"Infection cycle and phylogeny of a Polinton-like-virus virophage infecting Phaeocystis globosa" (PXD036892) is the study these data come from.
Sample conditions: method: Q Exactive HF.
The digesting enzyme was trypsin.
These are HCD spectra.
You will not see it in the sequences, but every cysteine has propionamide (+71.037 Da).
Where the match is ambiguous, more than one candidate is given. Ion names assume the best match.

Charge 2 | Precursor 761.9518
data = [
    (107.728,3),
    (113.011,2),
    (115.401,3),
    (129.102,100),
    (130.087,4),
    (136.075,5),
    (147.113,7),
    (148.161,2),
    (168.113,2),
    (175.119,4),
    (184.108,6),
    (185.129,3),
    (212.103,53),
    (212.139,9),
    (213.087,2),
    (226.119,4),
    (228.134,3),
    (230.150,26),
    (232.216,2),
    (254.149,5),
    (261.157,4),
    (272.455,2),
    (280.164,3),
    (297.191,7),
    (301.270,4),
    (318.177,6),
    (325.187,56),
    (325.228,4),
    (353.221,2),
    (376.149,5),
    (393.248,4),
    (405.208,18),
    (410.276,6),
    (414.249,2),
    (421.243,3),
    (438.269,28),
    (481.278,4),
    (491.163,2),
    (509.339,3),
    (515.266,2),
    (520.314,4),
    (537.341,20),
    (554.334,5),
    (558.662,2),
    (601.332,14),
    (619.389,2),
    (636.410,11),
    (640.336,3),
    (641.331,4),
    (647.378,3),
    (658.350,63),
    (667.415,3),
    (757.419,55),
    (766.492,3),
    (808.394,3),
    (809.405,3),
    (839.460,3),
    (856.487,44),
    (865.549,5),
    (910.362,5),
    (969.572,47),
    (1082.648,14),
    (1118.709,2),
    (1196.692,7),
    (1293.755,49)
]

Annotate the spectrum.
147.113: y1 +K
261.157: y2 +N
318.177: y3 +G
405.208: y4 +S
601.332: y6 +PV
658.350: y7 +G
757.419: y8 +V
856.487: y9 +V
969.572: y10 +L
1082.648: y11 +I
1196.692: y12 +N
1293.755: y13 +P
647.378: y13++
230.150: b2 +TK
554.334: b5 +PNI
667.415: b6 +L
766.492: b7 +V
865.549: b8 +V
1118.709: b11 +GPV
129.102: y1-H2O
130.087: y1-NH3
640.336: y7-H2O
641.331: y7-NH3
839.460: y9-NH3
212.139: b2-H2O
184.108: int. PN-CO
212.103: int. PN
228.134: int. NI
254.149: int. VGP
325.187: int. PNI
438.269: int. PNIL
537.341: int. PNILV
636.410: int. PNILVV

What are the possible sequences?
TKPNILVVGPVSGNK (very high, 99%)

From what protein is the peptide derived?
Cytochrome f (petA, A0A891ZPR1, Phaeocystis globosa), residues 137 to 151.

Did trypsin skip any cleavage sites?
Zero.

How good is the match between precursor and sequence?
m/z calculated: 761.9512. Resulting error: +0.8 ppm.

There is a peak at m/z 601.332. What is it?
m/z 601.332 is assigned as y6, that is, the last 6 residues (PVSGNK), charge 1+.